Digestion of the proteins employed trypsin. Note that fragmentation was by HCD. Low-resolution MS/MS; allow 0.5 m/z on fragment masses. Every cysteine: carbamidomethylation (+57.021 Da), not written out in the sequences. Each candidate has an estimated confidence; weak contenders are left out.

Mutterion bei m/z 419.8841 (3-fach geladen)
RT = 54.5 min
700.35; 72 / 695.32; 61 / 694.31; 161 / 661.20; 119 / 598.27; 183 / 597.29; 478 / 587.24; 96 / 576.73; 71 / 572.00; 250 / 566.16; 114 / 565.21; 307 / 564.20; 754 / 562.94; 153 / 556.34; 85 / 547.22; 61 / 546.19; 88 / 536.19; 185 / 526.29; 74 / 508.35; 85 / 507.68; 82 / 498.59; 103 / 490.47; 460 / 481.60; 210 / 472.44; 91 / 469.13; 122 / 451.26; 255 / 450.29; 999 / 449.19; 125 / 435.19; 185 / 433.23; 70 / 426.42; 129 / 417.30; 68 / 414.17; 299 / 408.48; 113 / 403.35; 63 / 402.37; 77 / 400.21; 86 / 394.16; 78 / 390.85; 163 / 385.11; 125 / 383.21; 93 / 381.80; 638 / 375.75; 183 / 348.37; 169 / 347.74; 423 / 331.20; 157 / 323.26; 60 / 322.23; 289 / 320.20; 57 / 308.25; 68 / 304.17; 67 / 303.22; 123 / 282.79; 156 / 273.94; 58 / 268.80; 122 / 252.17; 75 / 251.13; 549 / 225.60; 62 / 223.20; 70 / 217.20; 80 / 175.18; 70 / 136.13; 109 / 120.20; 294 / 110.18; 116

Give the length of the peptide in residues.
9 residues.

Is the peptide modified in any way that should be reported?
Negative.

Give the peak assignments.
m/z 120.20: imm(F)
m/z 136.13: imm(Y)
m/z 225.60: y3^2+
m/z 251.13: a2
m/z 282.79: b4^2+
m/z 303.22: y2
m/z 322.23: b5-H2O^2+
m/z 331.20: b5^2+
m/z 347.74: y5^2+
m/z 381.80: y8^3+
m/z 414.17: precursor-H2O^3+
m/z 433.23: y3-NH3
m/z 435.19: b3
m/z 450.29: y3
m/z 451.26: y3 M+1
m/z 469.13: b7-H2O^2+
m/z 490.47: y7^2+
m/z 546.19: b4-H2O
m/z 556.34: b8^2+
m/z 564.20: b4
m/z 565.21: b4 M+1
m/z 572.00: y8^2+
m/z 597.29: y4
m/z 598.27: y4 M+1
m/z 661.20: b5
m/z 694.31: y5
m/z 695.32: y5 M+1

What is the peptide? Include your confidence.
DYREPFFRK
Certainty: very strong